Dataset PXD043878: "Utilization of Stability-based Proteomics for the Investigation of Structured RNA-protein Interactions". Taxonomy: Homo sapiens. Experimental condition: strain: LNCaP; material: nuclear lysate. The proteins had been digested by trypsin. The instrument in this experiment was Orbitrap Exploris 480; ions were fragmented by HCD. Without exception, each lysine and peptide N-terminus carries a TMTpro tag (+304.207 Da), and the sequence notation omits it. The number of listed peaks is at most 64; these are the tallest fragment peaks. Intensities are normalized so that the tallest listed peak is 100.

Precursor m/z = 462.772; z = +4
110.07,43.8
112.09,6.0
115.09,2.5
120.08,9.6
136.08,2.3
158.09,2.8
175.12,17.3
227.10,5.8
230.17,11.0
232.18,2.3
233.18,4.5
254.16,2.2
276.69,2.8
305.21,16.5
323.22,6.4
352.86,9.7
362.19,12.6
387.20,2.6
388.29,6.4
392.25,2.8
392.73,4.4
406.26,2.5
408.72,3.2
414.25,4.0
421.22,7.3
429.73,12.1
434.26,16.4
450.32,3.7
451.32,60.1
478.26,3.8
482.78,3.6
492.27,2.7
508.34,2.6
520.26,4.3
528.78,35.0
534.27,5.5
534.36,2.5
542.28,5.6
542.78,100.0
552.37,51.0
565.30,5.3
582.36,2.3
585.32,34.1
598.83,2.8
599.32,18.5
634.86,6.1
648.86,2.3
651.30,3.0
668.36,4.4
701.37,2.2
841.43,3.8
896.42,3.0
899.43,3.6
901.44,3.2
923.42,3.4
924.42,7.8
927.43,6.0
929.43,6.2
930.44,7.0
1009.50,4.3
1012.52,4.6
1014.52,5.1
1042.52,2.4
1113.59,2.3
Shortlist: {"EMHRPELVTK": "very strong"}
Molecular formula: C69[13C]14H140N18[15N]4O22S | Share of listed intensity explained: 60% | Bond coverage: 8 of 9 | Organism: Homo sapiens | Neutral mass: 1847.059 Da
Fragment ions: 542.78 b6(2+), 451.32 y1, 552.37 y2, 110.07 imm H, 599.32 b7(2+), 305.21 tag ion, 434.26 b1, 362.19 b6(3+), 429.73 b4(2+), 421.22 b4-NH3(2+), 112.09 imm R-NH3, 227.10 int. PE, 534.27 b6-NH3(2+), 565.30 b2, 520.26 int. HRPE, 478.26 b5(2+), 841.43 b4-NH3, 276.69 y2(2+), 534.36 y2-H2O, 406.26 a1, 648.86 b8(2+), 254.16 int. RP